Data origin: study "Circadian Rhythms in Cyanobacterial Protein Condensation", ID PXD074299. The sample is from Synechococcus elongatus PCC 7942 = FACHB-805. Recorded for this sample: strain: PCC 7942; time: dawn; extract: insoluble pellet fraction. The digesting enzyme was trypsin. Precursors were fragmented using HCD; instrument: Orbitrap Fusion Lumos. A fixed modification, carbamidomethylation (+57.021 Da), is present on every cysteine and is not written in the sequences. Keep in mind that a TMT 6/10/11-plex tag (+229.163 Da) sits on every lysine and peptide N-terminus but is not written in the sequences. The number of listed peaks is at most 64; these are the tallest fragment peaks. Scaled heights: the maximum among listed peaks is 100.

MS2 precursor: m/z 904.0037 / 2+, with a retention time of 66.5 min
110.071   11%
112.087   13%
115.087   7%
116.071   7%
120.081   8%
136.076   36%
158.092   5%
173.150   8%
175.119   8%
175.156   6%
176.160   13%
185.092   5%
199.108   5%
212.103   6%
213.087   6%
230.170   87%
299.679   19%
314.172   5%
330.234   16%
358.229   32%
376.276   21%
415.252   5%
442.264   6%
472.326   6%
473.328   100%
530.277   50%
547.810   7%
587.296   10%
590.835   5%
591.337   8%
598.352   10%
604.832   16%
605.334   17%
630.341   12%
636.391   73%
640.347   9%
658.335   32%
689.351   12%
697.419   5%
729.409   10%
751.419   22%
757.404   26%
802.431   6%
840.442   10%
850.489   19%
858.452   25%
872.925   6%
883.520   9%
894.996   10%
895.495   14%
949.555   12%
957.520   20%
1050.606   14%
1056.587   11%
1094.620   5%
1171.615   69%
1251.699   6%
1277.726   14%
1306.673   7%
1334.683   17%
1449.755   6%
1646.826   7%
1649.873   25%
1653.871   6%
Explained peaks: 376.28 (y1) | 473.33 (y2) | 636.39 (y3) | 751.42 (y4) | 850.49 (y5) | 949.56 (y6) | 1050.61 (y7) | 1277.73 (y10) | 358.23 (b1) | 415.25 (b2) | 530.28 (b3) | 587.30 (b4) | 658.34 (b5) | 757.40 (b6) | 858.45 (b7) | 957.52 (b8) | 1056.59 (b9) | 1171.62 (b10) | 1334.68 (b11) | 840.44 (b7-H2O) | 330.23 (a1) | 630.34 (a5) | 729.41 (a6) | 1306.67 (a11) | 895.00 (p-H2O 2+) | 895.50 (p-NH3 2+) | 314.17 (internal-VVD) | 136.08 (imm Y) | 230.17 (intact tag)
Rank 1: QGN[Deamidated]GAVTVVDYPK, confident
Monoisotopic mass: 1805.9929 Da; Matched intensity: 72%; Bonds covered: 12 of 12; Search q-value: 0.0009; Measured neutral mass: 1805.993 Da